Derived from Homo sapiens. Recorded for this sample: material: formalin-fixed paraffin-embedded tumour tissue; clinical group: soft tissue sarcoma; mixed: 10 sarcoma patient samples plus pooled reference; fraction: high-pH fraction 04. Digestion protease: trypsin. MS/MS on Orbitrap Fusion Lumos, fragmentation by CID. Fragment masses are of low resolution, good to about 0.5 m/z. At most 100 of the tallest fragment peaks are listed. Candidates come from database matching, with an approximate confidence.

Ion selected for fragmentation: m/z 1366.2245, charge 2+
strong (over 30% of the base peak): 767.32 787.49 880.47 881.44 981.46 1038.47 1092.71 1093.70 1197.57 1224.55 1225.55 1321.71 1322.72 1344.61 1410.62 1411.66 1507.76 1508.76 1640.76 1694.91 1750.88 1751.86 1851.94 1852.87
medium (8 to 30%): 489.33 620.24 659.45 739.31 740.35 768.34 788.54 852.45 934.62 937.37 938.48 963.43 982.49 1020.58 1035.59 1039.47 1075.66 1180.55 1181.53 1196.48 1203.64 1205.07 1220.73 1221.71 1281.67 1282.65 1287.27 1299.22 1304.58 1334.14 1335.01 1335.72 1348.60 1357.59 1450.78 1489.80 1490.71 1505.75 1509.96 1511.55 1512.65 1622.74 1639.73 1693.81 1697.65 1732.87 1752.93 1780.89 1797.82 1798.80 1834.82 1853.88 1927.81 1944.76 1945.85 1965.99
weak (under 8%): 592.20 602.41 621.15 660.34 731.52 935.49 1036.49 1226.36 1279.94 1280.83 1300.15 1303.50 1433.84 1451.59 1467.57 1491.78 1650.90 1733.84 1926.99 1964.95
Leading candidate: [TMT6plex]-TEC[Carbamidomethyl]FITGWGETQGTFGAGLLK[TMT6plex] (high)
PTMs: a TMT 6/10/11-plex tag on the N-terminus, carbamidomethylation on C3 and a TMT 6/10/11-plex tag on K21
Chemical formula: C118[13C]8H193N27[15N]2O36S
Mass error: +9.2 ppm
Explained intensity: 59%
Bonds covered: 16 of 20
Neutral mass: 2730.434 Da
Order not shown by the fragments: T1-C3, G16-A17, L20-K21
Assignments: 489.33 = y2; 592.20 = a3; 602.41 = y3; 620.24 = b3; 621.15 = b3 13C; 659.45 = y4; 660.34 = y4 13C; 739.31 = a4; 767.32 = b4; 768.34 = b4 13C; 787.49 = y6; 788.54 = y6 13C; 852.45 = a5; 880.47 = b5; 881.44 = b5 13C; 934.62 = y7; 935.49 = y7 13C; 963.43 = b6-H2O; 981.46 = b6; 982.49 = b6 13C; 1020.58 = b7-H2O; 1035.59 = y8; 1036.49 = y8 13C; 1038.47 = b7; 1039.47 = b7 13C; 1075.66 = y9-NH3; 1092.71 = y9; 1196.48 = a8; 1203.64 = y10-NH3; 1220.73 = y10; 1224.55 = b8; 1225.55 = b8 13C; 1281.67 = b9; 1321.71 = y11; 1322.72 = y11 13C; 1410.62 = b10; 1411.66 = b10 13C; 1433.84 = y12-NH3; 1450.78 = y12; 1451.59 = y12 13C; 1489.80 = y13-H2O; 1490.71 = y13-H2O 13C; 1507.76 = y13; 1511.55 = b11; 1622.74 = b12-NH3; 1639.73 = b12; 1693.81 = y14; 1732.87 = y15-H2O; 1750.88 = y15; 1797.82 = b14; 1851.94 = y16; 1926.99 = b15-H2O; 1927.81 = b15-NH3; 1944.76 = b15; 1964.95 = y17